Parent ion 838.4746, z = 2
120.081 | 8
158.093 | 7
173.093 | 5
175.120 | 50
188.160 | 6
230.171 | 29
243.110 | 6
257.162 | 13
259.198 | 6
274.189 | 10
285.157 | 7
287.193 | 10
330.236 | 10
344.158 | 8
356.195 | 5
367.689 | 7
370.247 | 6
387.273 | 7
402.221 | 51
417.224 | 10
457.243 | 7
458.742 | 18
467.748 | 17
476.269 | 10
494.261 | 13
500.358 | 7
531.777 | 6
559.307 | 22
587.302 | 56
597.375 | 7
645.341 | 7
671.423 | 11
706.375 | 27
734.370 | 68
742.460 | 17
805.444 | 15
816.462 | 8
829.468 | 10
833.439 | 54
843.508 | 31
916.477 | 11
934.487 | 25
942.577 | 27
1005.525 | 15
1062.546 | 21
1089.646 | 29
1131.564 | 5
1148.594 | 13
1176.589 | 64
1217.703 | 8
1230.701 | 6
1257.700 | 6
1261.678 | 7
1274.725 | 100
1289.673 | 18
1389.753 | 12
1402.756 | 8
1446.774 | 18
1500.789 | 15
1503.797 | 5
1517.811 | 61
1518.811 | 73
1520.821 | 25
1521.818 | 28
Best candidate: (+229.16)-GDGQFVTAGNIIVR
Chance of being right: 99%
PTMs: a TMT 6/10/11-plex tag on the N-terminus
Formula: C71[13C]4H123N20[15N]O22
Mass error: +5.4 ppm
Intensity explained: 72%
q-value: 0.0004
Taxon: Desulfitobacterium hafniense
Assigned peaks: 175.120 (y1); 274.189 (y2); 387.273 (y3); 500.358 (y4); 671.423 (y6); 742.460 (y7); 843.508 (y8); 942.577 (y9); 1089.646 (y10); 1217.703 (y11); 1274.725 (y12); 1389.753 (y13); 287.193 (b1); 402.221 (b2); 587.302 (b4); 734.370 (b5); 833.439 (b6); 934.487 (b7); 1005.525 (b8); 1062.546 (b9); 1176.589 (b10); 1289.673 (b11); 1402.756 (b12); 158.093 (y1-NH3); 257.162 (y2-NH3); 370.247 (y3-NH3); 597.375 (y5-NH3); 1257.700 (y12-NH3); 916.477 (b7-H2O); 259.198 (a1); 559.307 (a4); 706.375 (a5); 805.444 (a6); 1148.594 (a10); 1261.678 (a11); 829.468 (prec-H2O(2+)); 173.093 (int TA); 243.110 (int AGN); 285.157 (int GNI); 344.158 (int TAGN); 356.195 (int AGNI); 120.081 (imm F); 230.171 (intact tag)

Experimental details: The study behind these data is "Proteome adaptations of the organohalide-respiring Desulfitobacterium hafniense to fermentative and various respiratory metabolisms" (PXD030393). Sampled organism(s): Desulfitobacterium hafniense DCB-2. Sample details: strain: DCB-2; material: cells; extract: OFF-Gel peptide fraction; fraction: 04. Digestion was done with trypsin. Mass spectrometer: Orbitrap Fusion Lumos. Fragmentation method: HCD.